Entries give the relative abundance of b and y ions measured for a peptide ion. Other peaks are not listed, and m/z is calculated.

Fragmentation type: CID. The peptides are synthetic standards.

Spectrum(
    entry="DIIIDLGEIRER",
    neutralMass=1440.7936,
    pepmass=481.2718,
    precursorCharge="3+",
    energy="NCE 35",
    mzs=[175.12, 229.12, 287.18, 342.20, 351.70, 380.21, 436.75, 455.29, 494.26, 550.81, 569.83, 570.31, 573.35, 607.35, 634.35, 683.40, 702.39, 740.42, 759.41, 869.46, 872.49],
    intensities=[9, 1387, 16, 552, 41, 141, 178, 132, 709, 3244, 9, 29, 7, 9999, 3, 42, 14, 22, 3, 3, 1],
    ann=["y_1", "b_2", "y_4(2+)", "b_3", "y_5(2+)", "y_6(2+)", "y_7(2+)", "b_4", "y_8(2+)", "y_9(2+)", "b_10(2+)", "b_5", "y_4", "y_10(2+)", "b_11(2+)", "b_6", "y_5", "b_7", "y_6", "b_8", "y_7"]
)

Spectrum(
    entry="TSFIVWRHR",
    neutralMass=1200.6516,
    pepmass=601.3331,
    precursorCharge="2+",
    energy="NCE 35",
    mzs=[175.12, 189.09, 312.18, 327.68, 336.16, 377.22, 433.76, 449.24, 468.28, 507.29, 514.28, 548.31, 654.36, 734.39, 753.43, 866.51, 890.49, 1013.58, 1027.55, 1100.61],
    intensities=[2389, 221, 3286, 372, 2181, 815, 1066, 1462, 828, 2129, 521, 1322, 1981, 516, 1692, 473, 4379, 218, 9999, 13],
    ann=["y_1", "b_2", "y_2", "y_4(2+)", "b_3", "y_5(2+)", "y_6(2+)", "b_4", "y_3", "y_7(2+)", "b_8(2+)", "b_5", "y_4", "b_6", "y_5", "y_6", "b_7", "y_7", "b_8", "y_8"]
)

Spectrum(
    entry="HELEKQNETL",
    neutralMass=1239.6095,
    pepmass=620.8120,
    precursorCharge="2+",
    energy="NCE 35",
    mzs=[233.15, 267.11, 319.17, 362.19, 380.19, 383.20, 431.22, 440.22, 476.24, 487.76, 504.74, 509.24, 552.28, 555.26, 604.29, 637.33, 732.39, 765.39, 861.43, 879.43, 974.52, 1008.47, 1103.56],
    intensities=[1297, 6054, 42, 3029, 1367, 286, 472, 666, 153, 1546, 3105, 6279, 157, 7402, 1542, 1147, 2226, 944, 3039, 1092, 9999, 1737, 3259],
    ann=["y_2", "b_2", "b_5(2+)", "y_3", "b_3", "b_6(2+)", "y_7(2+)", "b_7(2+)", "y_4", "y_8(2+)", "b_8(2+)", "b_4", "y_9(2+)", "b_9(2+)", "y_5", "b_5", "y_6", "b_6", "y_7", "b_7", "y_8", "b_8", "y_9"]
)

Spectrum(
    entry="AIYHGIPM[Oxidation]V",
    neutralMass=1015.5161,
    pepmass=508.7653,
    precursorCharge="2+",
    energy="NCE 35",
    mzs=[185.13, 243.13, 265.12, 335.17, 348.19, 362.17, 376.71, 416.70, 450.23, 473.25, 475.26, 485.25, 532.28, 542.27, 655.36, 669.34, 752.41, 832.40, 899.44],
    intensities=[54, 7, 188, 10, 7, 9999, 52, 38, 3791, 75, 10, 45, 18, 40, 9979, 43, 178, 164, 348],
    ann=["b_2", "b_4(2+)", "y_2", "y_6(2+)", "b_3", "y_3", "b_7(2+)", "y_7(2+)", "b_8(2+)", "y_8(2+)", "y_4", "b_4", "y_5", "b_5", "b_6", "y_6", "b_7", "y_7", "b_8"]
)

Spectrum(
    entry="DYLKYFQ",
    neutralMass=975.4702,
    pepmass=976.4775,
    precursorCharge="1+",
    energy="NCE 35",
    mzs=[279.10, 294.14, 392.18, 457.21, 520.28, 585.30, 683.34, 698.39, 830.41, 861.45],
    intensities=[319, 55, 1671, 213, 1793, 1803, 6913, 1310, 9999, 2230],
    ann=["b_2", "y_2", "b_3", "y_3", "b_4", "y_4", "b_5", "y_5", "b_6", "y_6"]
)

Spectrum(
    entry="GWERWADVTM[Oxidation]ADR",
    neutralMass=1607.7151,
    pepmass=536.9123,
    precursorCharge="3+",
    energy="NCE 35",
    mzs=[175.12, 181.10, 244.11, 254.61, 265.13, 290.15, 305.14, 354.67, 358.17, 361.18, 373.15, 393.69, 447.70, 451.20, 500.74, 508.22, 529.25, 551.26, 609.27, 618.79, 624.78, 660.30, 683.31, 708.33, 715.33, 717.81, 776.35, 786.37, 823.36, 894.40, 901.40, 1000.46, 1101.51, 1319.58],
    intensities=[726, 41, 1675, 384, 114, 877, 4191, 1676, 242, 3676, 373, 3127, 517, 1516, 6679, 8202, 877, 1784, 9999, 1504, 2270, 3015, 7470, 1732, 600, 721, 185, 1550, 2409, 176, 1942, 1714, 161, 6],
    ann=["y_1", "y_3(2+)", "b_2", "y_4(2+)", "b_4(2+)", "y_2", "y_5(2+)", "y_6(2+)", "b_5(2+)", "y_3", "b_3", "b_6(2+)", "y_8(2+)", "b_7(2+)", "b_8(2+)", "y_4", "b_4", "b_9(2+)", "y_5", "y_10(2+)", "b_10(2+)", "b_11(2+)", "y_11(2+)", "y_6", "b_5", "b_12(2+)", "y_12(2+)", "b_6", "y_7", "y_8", "b_7", "b_8", "b_9", "b_11"]
)